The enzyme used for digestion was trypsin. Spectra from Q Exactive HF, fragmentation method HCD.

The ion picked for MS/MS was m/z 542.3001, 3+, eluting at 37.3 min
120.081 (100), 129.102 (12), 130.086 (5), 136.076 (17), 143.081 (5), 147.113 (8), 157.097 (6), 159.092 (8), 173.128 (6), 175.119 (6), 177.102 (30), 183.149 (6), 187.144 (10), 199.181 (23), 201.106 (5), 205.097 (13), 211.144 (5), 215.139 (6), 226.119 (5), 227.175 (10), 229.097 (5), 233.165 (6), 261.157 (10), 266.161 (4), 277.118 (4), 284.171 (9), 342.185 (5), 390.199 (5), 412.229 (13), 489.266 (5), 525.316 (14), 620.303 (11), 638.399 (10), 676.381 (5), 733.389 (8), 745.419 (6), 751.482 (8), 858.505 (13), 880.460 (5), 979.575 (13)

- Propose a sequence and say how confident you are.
  VGFEAAAPMLIIGAHK, firm

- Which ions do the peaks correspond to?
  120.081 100 imm. F
129.102 12 a(2)
130.086 5 y(1)-NH3
136.076 17 none
143.081 5 int(AA)
147.113 8 y(1)
157.097 6 b(2)
159.092 8 none
173.128 6 none
175.119 6 none
177.102 30 int(GF-CO)
183.149 6 none
187.144 10 none
199.181 23 int(LI-CO)
201.106 5 none
205.097 13 int(GF)
211.144 5 none
215.139 6 none
226.119 5 none
227.175 10 int(LI)
229.097 5 none
233.165 6 none
261.157 10 none
266.161 4 y(2)-H2O
277.118 4 int(FE)
284.171 9 y(2)
342.185 5 int(PML)
390.199 5 none
412.229 13 y(4)
489.266 5 none
525.316 14 y(5)
620.303 11 none
638.399 10 y(6)
676.381 5 none
733.389 8 none
745.419 6 none
751.482 8 y(7)
858.505 13 none
880.460 5 none
979.575 13 y(9)